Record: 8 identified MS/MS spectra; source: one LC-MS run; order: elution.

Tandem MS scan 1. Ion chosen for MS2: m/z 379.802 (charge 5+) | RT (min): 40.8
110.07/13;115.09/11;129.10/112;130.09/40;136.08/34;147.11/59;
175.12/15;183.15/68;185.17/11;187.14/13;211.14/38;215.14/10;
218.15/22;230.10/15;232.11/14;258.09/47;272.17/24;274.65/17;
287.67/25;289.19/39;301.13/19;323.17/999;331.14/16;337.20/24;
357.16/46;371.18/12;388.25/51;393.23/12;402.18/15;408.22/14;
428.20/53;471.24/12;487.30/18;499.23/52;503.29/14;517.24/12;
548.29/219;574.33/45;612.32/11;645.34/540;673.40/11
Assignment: YHM[Oxidation]ATKPYTIVSSKPR (fairly confident)
Modified residues: oxidation on M3
Backbone bonds with an ion: 6 of 15
From protein: NADH dehydrogenase [ubiquinone] 1 beta subcomplex subunit 6 (Ndufb6, Q3UIU2)
Precursor neutral mass: 1893.974 Da
Peak assignments: H immonium (110.07), Y immonium (136.08), y1+ (175.12), y2+ (272.17), y5++ (287.67), b2+ (301.13), y6++ (337.20), y4+ (487.30), y5+ (574.33), y6+ (673.40)
Probably co-isolated: LPC[Carbamidomethyl]VAAK (2+), giving y1+ (147.11), b2+ (211.14), y2+ (218.15), y3+ (289.19), b3+ (371.18), y4+ (388.25), y5+ (548.29), b6+ (612.32), y6+ (645.34)

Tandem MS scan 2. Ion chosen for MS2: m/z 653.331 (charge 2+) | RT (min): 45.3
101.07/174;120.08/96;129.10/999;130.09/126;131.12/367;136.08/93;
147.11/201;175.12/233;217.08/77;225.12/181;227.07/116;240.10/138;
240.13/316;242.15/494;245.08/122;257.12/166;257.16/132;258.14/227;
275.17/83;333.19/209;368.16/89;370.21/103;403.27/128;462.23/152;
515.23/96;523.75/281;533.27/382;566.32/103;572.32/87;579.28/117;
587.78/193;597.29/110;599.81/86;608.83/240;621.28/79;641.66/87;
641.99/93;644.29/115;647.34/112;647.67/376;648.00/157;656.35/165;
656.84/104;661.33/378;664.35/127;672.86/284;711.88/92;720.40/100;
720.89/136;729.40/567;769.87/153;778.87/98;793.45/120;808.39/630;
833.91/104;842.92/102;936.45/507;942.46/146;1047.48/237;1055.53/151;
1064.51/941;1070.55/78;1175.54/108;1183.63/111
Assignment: LQQQFQAESAR (confident)
Modified residues: none
Backbone bonds with an ion: 8 of 10
From protein: Microtubule-associated tumor suppressor candidate 2 homolog (Mtus2, Q3UHD3)
Precursor neutral mass: 1304.647 Da
Peak assignments: Q immonium (101.07), F immonium (120.08), y1+ (175.12), b2-NH3+ (225.12), b2+ (242.15), y3+ (333.19), b3+ (370.21), y4+ (462.23), y9-H2O++ (523.75), y5+ (533.27), y10-H2O++ (587.78), y6+ (661.33), y7+ (808.39), y8+ (936.45), y9-NH3+ (1047.48), y9+ (1064.51), y10-NH3+ (1175.54)

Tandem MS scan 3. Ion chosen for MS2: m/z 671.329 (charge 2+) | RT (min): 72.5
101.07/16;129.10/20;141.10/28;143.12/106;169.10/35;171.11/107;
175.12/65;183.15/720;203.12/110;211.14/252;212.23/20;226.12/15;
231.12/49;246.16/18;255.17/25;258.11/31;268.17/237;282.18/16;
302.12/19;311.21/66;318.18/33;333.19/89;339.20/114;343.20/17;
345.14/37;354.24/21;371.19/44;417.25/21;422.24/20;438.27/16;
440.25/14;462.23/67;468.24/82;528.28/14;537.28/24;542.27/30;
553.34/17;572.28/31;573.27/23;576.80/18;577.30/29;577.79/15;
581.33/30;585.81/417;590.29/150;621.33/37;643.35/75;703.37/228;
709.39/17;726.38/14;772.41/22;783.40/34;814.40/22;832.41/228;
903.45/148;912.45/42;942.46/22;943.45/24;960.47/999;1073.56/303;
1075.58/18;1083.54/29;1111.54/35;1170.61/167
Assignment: MVAQEGPTAFYK (fairly confident)
Modified residues: none
Backbone bonds with an ion: 5 of 11
From protein: Putative mitochondrial transporter UCP3 (Ucp3, P56501)
Precursor neutral mass: 1340.643 Da
Peak assignments: Q immonium (101.07), y1-H2O+ (129.10), a2+ (203.12), b2+ (231.12), y4+ (528.28), y6+ (726.38), y7+ (783.40), y8+ (912.45), y10+ (1111.54)
Probably co-isolated: VAPLGAELQESAR (2+), giving b2+ (171.11), y1+ (175.12), y2+ (246.16), b3+ (268.17), y3+ (333.19), b5+ (438.27), y4+ (462.23), y5+ (590.29), y6+ (703.37), y7+ (832.41), y8+ (903.45), y9+ (960.47), y10+ (1073.56), y11+ (1170.61)

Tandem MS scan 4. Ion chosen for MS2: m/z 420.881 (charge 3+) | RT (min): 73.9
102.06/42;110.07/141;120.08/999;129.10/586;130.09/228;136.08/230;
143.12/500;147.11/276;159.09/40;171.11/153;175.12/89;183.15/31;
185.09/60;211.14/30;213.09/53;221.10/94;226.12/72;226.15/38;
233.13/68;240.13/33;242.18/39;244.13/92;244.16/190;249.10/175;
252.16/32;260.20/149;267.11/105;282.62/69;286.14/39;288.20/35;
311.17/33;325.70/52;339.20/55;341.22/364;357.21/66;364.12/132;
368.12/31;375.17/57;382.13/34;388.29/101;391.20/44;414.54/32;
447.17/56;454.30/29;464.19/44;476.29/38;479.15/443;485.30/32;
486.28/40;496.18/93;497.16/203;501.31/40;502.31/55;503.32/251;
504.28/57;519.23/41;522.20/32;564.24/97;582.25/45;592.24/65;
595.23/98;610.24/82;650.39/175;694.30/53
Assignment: GLDPYNM[Oxidation]LPPK (fairly confident)
Modified residues: oxidation on M7
Backbone bonds with an ion: 6 of 10
Precursor neutral mass: 1259.621 Da
Peak assignments: y1-H2O+ (129.10), y1-NH3+ (130.09), Y immonium (136.08), a2+ (143.12), y1+ (147.11), b2+ (171.11), y2-H2O+ (226.15), y2+ (244.16), b3+ (286.14), y3+ (341.22), int(PYN) (375.17), y4+ (454.30), int(PYNM[Oxidation]) (522.20)
Probably co-isolated: EHDDIFDKLK (3+), giving y2+ (260.20), b2+ (267.11), b3+ (382.13), y3+ (388.29), b4+ (497.16), y4+ (503.32), b5+ (610.24), y5+ (650.39)

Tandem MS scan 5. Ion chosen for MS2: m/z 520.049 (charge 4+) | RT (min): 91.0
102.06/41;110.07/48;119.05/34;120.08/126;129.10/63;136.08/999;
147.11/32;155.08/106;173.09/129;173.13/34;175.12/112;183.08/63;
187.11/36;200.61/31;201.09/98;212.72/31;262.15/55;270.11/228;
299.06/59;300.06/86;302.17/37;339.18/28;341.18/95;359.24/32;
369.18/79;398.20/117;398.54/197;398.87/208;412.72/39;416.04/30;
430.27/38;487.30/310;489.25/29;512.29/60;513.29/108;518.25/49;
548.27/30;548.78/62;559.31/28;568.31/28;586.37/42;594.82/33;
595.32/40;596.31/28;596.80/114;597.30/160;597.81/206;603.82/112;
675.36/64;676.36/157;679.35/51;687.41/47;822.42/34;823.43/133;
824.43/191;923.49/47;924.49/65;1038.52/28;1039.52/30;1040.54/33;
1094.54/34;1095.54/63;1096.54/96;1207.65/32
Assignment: LKEHIIGQESAIATVGAAIR (fairly confident)
Modified residues: none
Backbone bonds with an ion: 8 of 19
From protein: Mitochondrial disaggregase (Clpb, Q60649)
Precursor neutral mass: 2076.167 Da
Peak assignments: E immonium (102.06), H immonium (110.07), y1+ (175.12), y3+ (359.24), y4+ (430.27), y5+ (487.30), b10-H2O++ (559.31), b10++ (568.31), y6+ (586.37), b11-H2O++ (594.82), b11-H2O++ 13C (595.32), b11++ (603.82), y7+ (687.41)

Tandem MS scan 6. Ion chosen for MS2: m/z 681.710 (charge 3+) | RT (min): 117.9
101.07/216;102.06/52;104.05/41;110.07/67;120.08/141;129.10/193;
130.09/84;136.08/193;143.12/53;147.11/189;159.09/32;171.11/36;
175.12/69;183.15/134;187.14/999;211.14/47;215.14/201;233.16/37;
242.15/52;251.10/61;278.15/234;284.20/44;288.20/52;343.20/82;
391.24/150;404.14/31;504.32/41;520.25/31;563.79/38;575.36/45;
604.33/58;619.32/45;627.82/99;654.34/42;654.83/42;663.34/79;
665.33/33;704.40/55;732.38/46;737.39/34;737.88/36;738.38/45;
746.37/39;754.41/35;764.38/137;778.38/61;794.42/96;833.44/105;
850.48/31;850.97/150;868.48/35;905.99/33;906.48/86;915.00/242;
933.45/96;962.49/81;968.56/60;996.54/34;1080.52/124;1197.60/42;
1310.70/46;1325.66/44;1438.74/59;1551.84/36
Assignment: TLQILRENLEEEAIIMK (confident)
Modified residues: none
Backbone bonds with an ion: 13 of 16
From protein: NADH dehydrogenase [ubiquinone] 1 alpha subcomplex subunit 13 (Ndufa13, Q9ERS2)
Precursor neutral mass: 2042.108 Da
Peak assignments: Q immonium (101.07), E immonium (102.06), M immonium (104.05), y1-H2O+ (129.10), y1-NH3+ (130.09), y1+ (147.11), a2+ (187.14), b2+ (215.14), int(LQ) (242.15), y2+ (278.15), b3+ (343.20), y3+ (391.24), y4+ (504.32), y5+ (575.36), y6+ (704.40), y12++ (737.88), y12++ 13C (738.38), y13++ (794.42), y7+ (833.44), y14++ (850.97), y15-H2O++ (905.99), y15-NH3++ (906.48), y15++ (915.00), y8+ (962.49), b8+ (968.56)

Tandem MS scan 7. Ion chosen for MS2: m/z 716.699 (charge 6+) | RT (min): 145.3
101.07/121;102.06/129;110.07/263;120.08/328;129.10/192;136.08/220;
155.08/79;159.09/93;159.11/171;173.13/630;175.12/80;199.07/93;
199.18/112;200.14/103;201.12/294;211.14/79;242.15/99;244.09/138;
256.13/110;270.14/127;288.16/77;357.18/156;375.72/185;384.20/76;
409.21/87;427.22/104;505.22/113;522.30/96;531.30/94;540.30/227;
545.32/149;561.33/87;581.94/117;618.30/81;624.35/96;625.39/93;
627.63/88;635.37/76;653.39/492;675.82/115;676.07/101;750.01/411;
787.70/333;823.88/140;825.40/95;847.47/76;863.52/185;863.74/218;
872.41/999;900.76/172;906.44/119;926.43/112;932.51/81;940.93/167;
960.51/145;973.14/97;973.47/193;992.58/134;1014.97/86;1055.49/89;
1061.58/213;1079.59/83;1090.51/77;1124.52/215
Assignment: LPTIDLPIESVSLSLQDLIGYFHPPDEHLEHEDKQNR (fairly confident)
Modified residues: none
Backbone bonds with an ion: 19 of 36
From protein: Ryanodine receptor 2 (Ryr2, E9Q401)
Precursor neutral mass: 4294.150 Da
Peak assignments: Q immonium (101.07), E immonium (102.06), H immonium (110.07), F immonium (120.08), Y immonium (136.08), int(SL-CO) (173.13), y1+ (175.12), int(SL) (201.12), b2+ (211.14), int(LQ) (242.15), int(QD) (244.09), int(SLS-H2O) (270.14), int(SLS) (288.16), int(LQD) (357.18), int(PTID) (427.22), int(GYFH) (505.22), b5-H2O+ (522.30), b5+ (540.30), y4+ (545.32), y14+++ (581.94), a6+ (625.39), y15+++ (627.63), b6-H2O+ (635.37), b6+ (653.39), y18+++ (750.01), y19+++ (787.70), y13++ (823.88), y20+++ (825.40), b8+ (863.52), y21+++ (863.74), y14++ (872.41), y22+++ (906.44), y7+ (926.43), y15++ (940.93), y24+++ (973.14), y24+++ 13C (973.47), b9+ (992.58), y8+ (1055.49), b10-H2O+ (1061.58), b10+ (1079.59), y18++ (1124.52)

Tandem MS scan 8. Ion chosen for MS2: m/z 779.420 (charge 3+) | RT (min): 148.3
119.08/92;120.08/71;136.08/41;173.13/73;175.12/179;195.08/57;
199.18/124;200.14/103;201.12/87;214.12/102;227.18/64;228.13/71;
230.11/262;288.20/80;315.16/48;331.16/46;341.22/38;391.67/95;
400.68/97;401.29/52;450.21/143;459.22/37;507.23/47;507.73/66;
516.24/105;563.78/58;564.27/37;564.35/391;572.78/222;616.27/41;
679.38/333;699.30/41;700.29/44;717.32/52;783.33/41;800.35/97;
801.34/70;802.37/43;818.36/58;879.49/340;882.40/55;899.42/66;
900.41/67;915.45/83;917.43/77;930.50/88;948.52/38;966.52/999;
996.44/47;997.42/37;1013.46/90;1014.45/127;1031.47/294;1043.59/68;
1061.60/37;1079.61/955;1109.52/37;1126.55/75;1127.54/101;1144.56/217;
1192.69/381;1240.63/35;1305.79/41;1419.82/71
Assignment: TQTGNNTTVNIIISTVDYLLR (confident)
Modified residues: none
Backbone bonds with an ion: 16 of 20
From protein: Ryanodine receptor 2 (Ryr2, E9Q401)
Precursor neutral mass: 2335.238 Da
Peak assignments: Y immonium (136.08), int(TV-CO) (173.13), y1+ (175.12), int(II-CO) (199.18), int(NI-CO) (200.14), int(TV) (201.12), int(VN) (214.12), int(II) (227.18), int(NI) (228.13), b2+ (230.11), y2+ (288.20), int(TVN) (315.16), b3+ (331.16), int(NII) (341.22), y3+ (401.29), y4+ (564.35), b6+ (616.27), y5+ (679.38), b7-H2O+ (699.30), b7-NH3+ (700.29), b7+ (717.32), b8-H2O+ (800.35), b8-NH3+ (801.34), b8+ (818.36), y7+ (879.49), b9-H2O+ (899.42), b9-NH3+ (900.41), b9+ (917.43), y8-H2O+ (948.52), y8+ (966.52), b10-H2O+ (1013.46), b10-NH3+ (1014.45), b10+ (1031.47), y9-H2O+ (1061.60), y9+ (1079.61), b11-H2O+ (1126.55), b11-NH3+ (1127.54), b11+ (1144.56), y10+ (1192.69), y11+ (1305.79), y12+ (1419.82)

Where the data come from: The analysed material came from Mus musculus. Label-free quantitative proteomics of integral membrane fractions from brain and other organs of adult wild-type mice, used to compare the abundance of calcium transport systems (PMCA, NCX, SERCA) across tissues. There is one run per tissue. enzyme=trypsin.